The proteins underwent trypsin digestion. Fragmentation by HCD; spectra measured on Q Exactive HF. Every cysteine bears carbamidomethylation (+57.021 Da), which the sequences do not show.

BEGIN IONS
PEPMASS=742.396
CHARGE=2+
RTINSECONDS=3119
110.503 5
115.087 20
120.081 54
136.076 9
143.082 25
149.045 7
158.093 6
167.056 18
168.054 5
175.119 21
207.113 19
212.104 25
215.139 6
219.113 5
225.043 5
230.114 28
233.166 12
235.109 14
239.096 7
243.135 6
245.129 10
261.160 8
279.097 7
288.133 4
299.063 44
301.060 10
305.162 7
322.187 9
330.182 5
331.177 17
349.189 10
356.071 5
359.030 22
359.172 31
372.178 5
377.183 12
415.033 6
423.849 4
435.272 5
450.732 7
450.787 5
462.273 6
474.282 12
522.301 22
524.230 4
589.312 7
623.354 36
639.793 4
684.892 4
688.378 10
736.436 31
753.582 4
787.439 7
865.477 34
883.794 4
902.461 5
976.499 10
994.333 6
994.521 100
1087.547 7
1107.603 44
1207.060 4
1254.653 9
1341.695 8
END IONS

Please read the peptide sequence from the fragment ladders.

Precursor m/z 742.396 at 2+ works out to 1482.777 Da neutral mass.

y ladder, read from the C-terminal end, beginning with water plus a proton (19.018):
y1 175.119: +156.101 = R
y2 322.187: +147.068 = F
y3 435.272: +113.085 = L/I
y4 522.301: +87.029 = S
y5 623.354: +101.053 = T
y6 736.436: +113.082 = L/I
y7 865.477: +129.041 = E
y8 994.521: +129.044 = E
y9 1107.603: +113.082 = L/I
y11 1341.695: +234.092 = a gap (could be A + Y, or F + S, or H + P, in either order)
From the last y ion up to MH+: 142.09 = a mass that would fit A + A

Series: b; read from: N-terminus; start: a proton (1.007):
b2 143.082: +142.075 = a mass that would fit A + A
b3 230.114: +87.032 = S
b4 377.183: +147.069 = F

Partial sequence: {142.075}SFLEELTSLFR. L stands for leucine or isoleucine, which have the same mass.

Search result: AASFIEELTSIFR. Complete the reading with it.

- AA: calculated 142.074, observed 142.075
Total: 1482.772 Da calculated, 1482.777 Da from the precursor.

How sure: 99%
Explained peaks:
994.521,y(8)
120.081,F immonium
1107.603,y(9)
623.354,y(5)
865.477,y(7)
736.436,y(6)
359.172,b(4)-H2O
230.114,b(3)
143.082,b(2)
212.104,b(3)-H2O
522.301,y(4)
175.119,y(1)
115.087,a(2)
207.113,internal SF-CO
235.109,internal SF
233.166,internal FI-CO
377.183,b(4)
349.189,a(4)
976.499,y(8)-H2O
322.187,y(2)
261.160,internal FI
1341.695,y(11)
305.162,y(2)-NH3
243.135,internal IE
158.093,y(1)-NH3
215.139,internal LT
435.272,y(3)
372.178,internal IEE